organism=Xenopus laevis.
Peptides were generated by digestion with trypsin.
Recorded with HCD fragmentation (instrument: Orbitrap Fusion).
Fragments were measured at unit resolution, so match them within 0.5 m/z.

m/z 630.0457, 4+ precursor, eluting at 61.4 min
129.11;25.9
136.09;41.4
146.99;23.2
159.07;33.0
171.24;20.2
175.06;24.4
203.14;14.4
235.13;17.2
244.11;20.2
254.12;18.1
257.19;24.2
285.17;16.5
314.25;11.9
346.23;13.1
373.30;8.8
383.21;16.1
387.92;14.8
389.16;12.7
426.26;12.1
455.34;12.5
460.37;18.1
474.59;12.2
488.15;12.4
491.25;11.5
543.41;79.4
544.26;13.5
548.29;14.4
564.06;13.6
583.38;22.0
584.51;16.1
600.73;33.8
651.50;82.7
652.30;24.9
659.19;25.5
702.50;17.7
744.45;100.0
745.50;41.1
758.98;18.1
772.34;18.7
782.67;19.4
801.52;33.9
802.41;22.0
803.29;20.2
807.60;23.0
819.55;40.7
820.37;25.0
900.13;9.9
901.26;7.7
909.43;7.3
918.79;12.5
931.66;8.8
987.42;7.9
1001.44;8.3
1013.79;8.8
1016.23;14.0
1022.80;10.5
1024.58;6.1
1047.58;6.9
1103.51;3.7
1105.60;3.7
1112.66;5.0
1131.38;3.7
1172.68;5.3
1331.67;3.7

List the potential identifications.
VMDQANEEIWTDFRQAAEAHR (confidence 0.99)

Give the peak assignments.
immonium W 159.07, y1 175.06, a2 203.14, b3 346.23, y3 383.21, y9 2+ 543.41, y5 583.38, y10 2+ 600.73, y11 2+ 651.50, b6 or b11 2+ 659.19, y12 2+ 744.45, y16 2+ 987.42, y17 2+ 1022.80, b19 2+ 1103.51

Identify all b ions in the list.
b3 and b19.

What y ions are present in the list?
y1, y3, y5, y9, y10, y11, y12, y16 and y17.

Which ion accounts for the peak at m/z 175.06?
m/z 175.06 is labelled y1, which refers to the last residue (R), charge 1+.